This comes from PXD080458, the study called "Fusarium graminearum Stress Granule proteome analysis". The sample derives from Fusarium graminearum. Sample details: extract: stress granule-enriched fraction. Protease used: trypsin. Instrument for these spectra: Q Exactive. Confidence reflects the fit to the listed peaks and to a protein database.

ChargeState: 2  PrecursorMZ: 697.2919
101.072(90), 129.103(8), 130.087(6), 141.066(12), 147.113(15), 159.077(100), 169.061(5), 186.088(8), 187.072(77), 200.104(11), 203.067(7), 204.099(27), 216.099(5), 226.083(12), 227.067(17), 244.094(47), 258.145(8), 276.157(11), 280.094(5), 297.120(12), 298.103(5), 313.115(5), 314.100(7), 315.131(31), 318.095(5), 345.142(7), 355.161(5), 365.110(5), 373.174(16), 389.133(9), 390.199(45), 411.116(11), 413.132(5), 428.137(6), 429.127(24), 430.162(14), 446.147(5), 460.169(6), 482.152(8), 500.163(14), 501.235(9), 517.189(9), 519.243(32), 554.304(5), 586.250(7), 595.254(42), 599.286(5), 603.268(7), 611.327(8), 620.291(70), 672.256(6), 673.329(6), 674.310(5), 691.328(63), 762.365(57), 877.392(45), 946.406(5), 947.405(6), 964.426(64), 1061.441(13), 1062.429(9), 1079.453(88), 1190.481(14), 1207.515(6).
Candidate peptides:
- DAQDSDAATENEK: 99%
Elemental formula: C53H84N16O28
Precursor error: +3.7 ppm
Backbone bonds with an ion: 11 of 12
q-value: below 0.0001
Species: Gibberella zeae
Observed mass: 1392.569 Da
Order not shown by the fragments: D1-A2
Assignments:
- 101.072: imm. Q
- 129.103: y1-H2O
- 130.087: y1-NH3
- 147.113: y1
- 159.077: a2
- 169.061: b2-H2O
- 187.072: b2
- 200.104: int. AQ
- 203.067: int. DS
- 216.099: int. QD-CO
- 244.094: int. QD
- 258.145: y2-H2O
- 276.157: y2
- 297.120: b3-H2O
- 298.103: b3-NH3
- 315.131: b3
- 318.095: int. DSD
- 345.142: int. TEN
- 373.174: y3-NH3
- 389.133: int. DSDA
- 390.199: y3
- 413.132: b4-NH3
- 430.162: b4
- 500.163: b5-NH3
- 501.235: y4-H2O
- 517.189: b5
- 519.243: y4
- 595.254: y11-H2O++
- 603.268: y5-NH3
- 620.291: y5
- 691.328: y6
- 762.365: y7
- 877.392: y8
- 946.406: y9-H2O
- 947.405: y9-NH3
- 964.426: y9
- 1061.441: y10-H2O
- 1062.429: y10-NH3
- 1079.453: y10
- 1190.481: y11-NH3
- 1207.515: y11